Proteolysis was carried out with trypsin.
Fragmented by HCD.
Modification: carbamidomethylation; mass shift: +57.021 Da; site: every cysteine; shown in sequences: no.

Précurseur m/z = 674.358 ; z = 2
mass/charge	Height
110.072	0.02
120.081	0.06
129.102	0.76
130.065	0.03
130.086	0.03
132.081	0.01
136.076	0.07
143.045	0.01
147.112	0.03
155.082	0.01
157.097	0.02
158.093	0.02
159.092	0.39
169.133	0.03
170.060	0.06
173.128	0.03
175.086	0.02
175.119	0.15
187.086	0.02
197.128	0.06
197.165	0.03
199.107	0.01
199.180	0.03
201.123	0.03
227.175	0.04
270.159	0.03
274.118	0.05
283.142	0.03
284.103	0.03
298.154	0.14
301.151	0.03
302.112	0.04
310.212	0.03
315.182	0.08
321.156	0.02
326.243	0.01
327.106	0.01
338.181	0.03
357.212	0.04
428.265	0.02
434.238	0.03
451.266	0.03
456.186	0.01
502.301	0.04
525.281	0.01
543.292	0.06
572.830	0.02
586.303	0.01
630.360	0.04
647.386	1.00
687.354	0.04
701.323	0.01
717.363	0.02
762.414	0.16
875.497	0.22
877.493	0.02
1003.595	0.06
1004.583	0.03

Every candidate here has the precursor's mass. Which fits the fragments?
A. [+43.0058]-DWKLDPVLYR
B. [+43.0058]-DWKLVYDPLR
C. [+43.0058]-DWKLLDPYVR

Option: A; peptide: [+43.0058]-DWKLDPVLYR. Match counts for b and y ions: 10 for A, 6 for B and 6 for C.

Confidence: 0.99
What each peak is:
y5	647.386
imm. W	159.092
y7	875.497
y6	762.414
y1	175.119
internal WK	315.182
imm. Y	136.076
internal PV	197.128
internal WKLD	543.292
y8	1003.595
y8²⁺	502.301
internal KLD	357.212
y5-NH3	630.360
internal PVL	310.212
y3-NH3	434.238
y3	451.266
internal PV-CO	169.133
y2	338.181
y2-NH3	321.156
y1-NH3	158.093
internal WKL	428.265
b5	701.323
b3-NH3	456.186
b4	586.303
b2-H2O	327.106